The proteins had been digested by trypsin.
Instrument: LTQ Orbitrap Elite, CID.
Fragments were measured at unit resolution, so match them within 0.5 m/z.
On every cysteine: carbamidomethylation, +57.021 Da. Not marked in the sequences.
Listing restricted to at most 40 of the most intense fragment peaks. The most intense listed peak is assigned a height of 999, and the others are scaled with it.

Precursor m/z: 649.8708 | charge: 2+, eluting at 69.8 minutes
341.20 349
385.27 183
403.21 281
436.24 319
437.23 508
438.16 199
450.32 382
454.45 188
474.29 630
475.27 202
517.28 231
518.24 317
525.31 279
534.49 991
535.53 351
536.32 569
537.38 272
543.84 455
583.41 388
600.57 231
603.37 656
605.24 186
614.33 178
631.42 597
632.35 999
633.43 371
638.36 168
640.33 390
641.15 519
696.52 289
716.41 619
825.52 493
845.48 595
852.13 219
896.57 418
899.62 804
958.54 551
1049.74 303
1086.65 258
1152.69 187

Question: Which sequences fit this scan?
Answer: VLQLEIEAQQK
Match confidence: firm

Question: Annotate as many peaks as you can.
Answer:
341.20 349 b3
385.27 183 y3-H2O
403.21 281 y3
436.24 319 b4-H2O
437.23 508 ?
438.16 199 ?
450.32 382 ?
454.45 188 b4
474.29 630 y4
475.27 202 y4 13C
517.28 231 ?
518.24 317 ?
525.31 279 ?
534.49 991 ?
535.53 351 ?
536.32 569 ?
537.38 272 ?
543.84 455 y9^2
583.41 388 b5
600.57 231 y10^2
603.37 656 y5
605.24 186 ?
614.33 178 ?
631.42 597 ?
632.35 999 ?
633.43 371 ?
638.36 168 ?
640.33 390 ?
641.15 519 prec-H2O^2
696.52 289 b6
716.41 619 y6
825.52 493 b7
845.48 595 y7
852.13 219 ?
896.57 418 b8
899.62 804 ?
958.54 551 y8
1049.74 303 ?
1086.65 258 y9
1152.69 187 b10

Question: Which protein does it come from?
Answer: Enoyl-CoA hydratase/carnithine racemase (HNR31_002936, A0A7W0BYW6), residues 219 to 229.

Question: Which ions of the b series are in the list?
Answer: b3, b4, b5, b6, b7, b8 and b10.

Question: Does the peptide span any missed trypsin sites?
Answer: The peptide contains none.